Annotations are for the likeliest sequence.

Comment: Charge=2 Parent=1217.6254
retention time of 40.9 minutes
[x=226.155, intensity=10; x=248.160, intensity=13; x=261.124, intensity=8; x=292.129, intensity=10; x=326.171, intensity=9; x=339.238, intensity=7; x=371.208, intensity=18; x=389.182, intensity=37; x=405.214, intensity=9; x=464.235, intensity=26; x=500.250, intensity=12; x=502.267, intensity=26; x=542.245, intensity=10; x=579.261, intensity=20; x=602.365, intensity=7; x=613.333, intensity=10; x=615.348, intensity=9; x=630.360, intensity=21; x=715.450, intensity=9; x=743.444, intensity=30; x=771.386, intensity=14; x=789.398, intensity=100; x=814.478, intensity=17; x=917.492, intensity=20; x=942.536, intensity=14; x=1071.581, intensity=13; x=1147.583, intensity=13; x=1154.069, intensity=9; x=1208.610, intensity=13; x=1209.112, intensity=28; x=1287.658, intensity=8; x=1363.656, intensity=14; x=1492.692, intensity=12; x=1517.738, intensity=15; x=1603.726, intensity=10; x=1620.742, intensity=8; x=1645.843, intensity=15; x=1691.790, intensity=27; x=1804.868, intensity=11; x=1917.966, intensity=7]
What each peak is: y2 248.16, y4 464.24, y5 579.26, y7 789.40, y8 917.49, y10 1147.58, y12 1363.66, y13 1492.69, y14 1620.74, y15 1691.79, y16 1804.87, y17 1917.97, b2 226.16, b5 630.36, b6 743.44, b7 814.48, b8 942.54, b9 1071.58, b11 1287.66, b13 1517.74, b14 1645.84, y7-H2O 771.39, y14-NH3 1603.73, b3-H2O 371.21, b4-NH3 500.25, b5-NH3 613.33, a5 602.37, a6 715.45, precursor-H2O^2+ 1208.61, precursor-NH3^2+ 1209.11, internal PY 261.12, internal YQ 292.13, internal PID 326.17, internal KPI 339.24, internal PYQ 389.18, internal YQL 405.21, internal PYQL 502.27, internal PIDSE 542.25, internal PYQLI 615.35
Candidate: KPYQLIAQESETEKPIDSETK
Conf.: 0.99
Mods: none | Intensity explained: 99% | Backbone bonds with an ion: 13 of 20 | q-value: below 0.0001 | Protein: Amino acid transporter (SLC1A3, A0A6J2E3W9) | Taxon: Zalophus californianus | Measured neutral mass: 2433.236 Da

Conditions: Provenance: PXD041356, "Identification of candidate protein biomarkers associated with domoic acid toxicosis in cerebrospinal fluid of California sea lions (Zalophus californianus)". The sample is from Zalophus californianus. Conditions of this sample: material: cerebrospinal fluid; setting: stranded animals in rehabilitation, collected post-mortem. The digestion used trypsin. MS used: Orbitrap Fusion Lumos.